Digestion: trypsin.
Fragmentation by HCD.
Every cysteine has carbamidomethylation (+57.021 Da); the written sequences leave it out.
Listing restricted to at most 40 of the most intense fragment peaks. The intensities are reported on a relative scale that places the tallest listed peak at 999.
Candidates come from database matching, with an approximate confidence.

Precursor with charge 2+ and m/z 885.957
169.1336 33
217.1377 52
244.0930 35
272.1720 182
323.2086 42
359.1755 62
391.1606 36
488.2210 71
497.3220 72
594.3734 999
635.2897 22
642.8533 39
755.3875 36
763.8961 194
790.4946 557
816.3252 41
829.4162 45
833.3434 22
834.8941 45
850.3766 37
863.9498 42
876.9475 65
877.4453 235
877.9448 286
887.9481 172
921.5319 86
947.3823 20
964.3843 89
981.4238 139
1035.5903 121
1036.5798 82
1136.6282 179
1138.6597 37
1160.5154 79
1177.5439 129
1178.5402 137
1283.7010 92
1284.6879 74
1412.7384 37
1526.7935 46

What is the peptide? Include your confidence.
LMNEFTNMPVPPKPR (firm, 99%)

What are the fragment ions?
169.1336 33 ?
217.1377 52 a2
244.0930 35 internal NE
272.1720 182 y2
323.2086 42 internal PPK
359.1755 62 b3
391.1606 36 internal NEF
488.2210 71 b4
497.3220 72 y4
594.3734 999 y5
635.2897 22 b5
642.8533 39 ?
755.3875 36 y13-NH3^2
763.8961 194 y13^2
790.4946 557 y7
816.3252 41 ?
829.4162 45 y14^2
833.3434 22 b7-NH3
834.8941 45 ?
850.3766 37 b7
863.9498 42 ?
876.9475 65 precursor-H2O^2
877.4453 235 precursor-NH3^2
877.9448 286 precursor-NH3^2 13C
887.9481 172 ?
921.5319 86 y8
947.3823 20 ?
964.3843 89 b8-NH3
981.4238 139 b8
1035.5903 121 y9
1036.5798 82 ?
1136.6282 179 y10
1138.6597 37 ?
1160.5154 79 b10-NH3
1177.5439 129 b10
1178.5402 137 b10 13C
1283.7010 92 y11
1284.6879 74 ?
1412.7384 37 y12
1526.7935 46 y13

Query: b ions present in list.
b3, b4, b5, b7, b8 and b10.

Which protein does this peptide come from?
Ubiquitin carboxyl-terminal hydrolase 10 (USP10, Q14694), residues 468 to 482.

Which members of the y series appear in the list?
y2, y4, y5, y7, y8, y9, y10, y11, y12, y13 and y14.

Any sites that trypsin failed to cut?
No missed sites.